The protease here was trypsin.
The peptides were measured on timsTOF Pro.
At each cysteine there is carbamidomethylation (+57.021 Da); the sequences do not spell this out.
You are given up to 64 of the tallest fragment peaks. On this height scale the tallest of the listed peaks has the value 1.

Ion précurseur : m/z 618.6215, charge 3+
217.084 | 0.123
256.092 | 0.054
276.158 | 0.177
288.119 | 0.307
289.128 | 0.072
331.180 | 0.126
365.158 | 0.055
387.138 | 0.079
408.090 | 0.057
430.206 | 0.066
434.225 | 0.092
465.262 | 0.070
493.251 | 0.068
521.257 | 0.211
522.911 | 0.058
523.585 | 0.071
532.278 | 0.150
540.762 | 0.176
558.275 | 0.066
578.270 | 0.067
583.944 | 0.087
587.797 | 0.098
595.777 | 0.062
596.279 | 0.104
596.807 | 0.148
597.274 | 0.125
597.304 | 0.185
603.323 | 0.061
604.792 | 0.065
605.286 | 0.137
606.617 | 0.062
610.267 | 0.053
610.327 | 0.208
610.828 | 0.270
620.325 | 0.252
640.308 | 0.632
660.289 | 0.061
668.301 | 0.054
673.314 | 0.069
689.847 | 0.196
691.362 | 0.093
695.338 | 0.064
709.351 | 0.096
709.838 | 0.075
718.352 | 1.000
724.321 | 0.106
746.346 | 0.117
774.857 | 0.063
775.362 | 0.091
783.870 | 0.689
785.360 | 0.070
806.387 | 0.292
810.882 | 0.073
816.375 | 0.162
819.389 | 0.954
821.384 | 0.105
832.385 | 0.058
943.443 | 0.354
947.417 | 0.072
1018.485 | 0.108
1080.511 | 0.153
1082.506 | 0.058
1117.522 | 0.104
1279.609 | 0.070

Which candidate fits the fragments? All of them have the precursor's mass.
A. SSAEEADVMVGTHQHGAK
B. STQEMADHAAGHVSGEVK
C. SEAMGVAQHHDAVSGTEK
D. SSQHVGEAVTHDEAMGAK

C
Matched b and y ions: 2 for A, 1 for B, 18 for C and 1 for D.

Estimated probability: 99%
Annotated peaks: 217.084 -> b2 | 276.158 -> y2 | 288.119 -> b3 | 434.225 -> y4 | 521.257 -> y5 | 540.762 -> y10++ | 595.777 -> y11-H2O++ | 596.279 -> y11-NH3++ | 604.792 -> y11++ | 620.325 -> y6 | 640.308 -> y12++ | 689.847 -> y13++ | 691.362 -> y7 | 709.351 -> y14-H2O++ | 709.838 -> y14-NH3++ | 718.352 -> y14++ | 774.857 -> y15-H2O++ | 775.362 -> y15-NH3++ | 783.870 -> y15++ | 806.387 -> y8 | 810.882 -> y16-NH3++ | 819.389 -> y16++ | 943.443 -> y9 | 1080.511 -> y10 | 1279.609 -> y12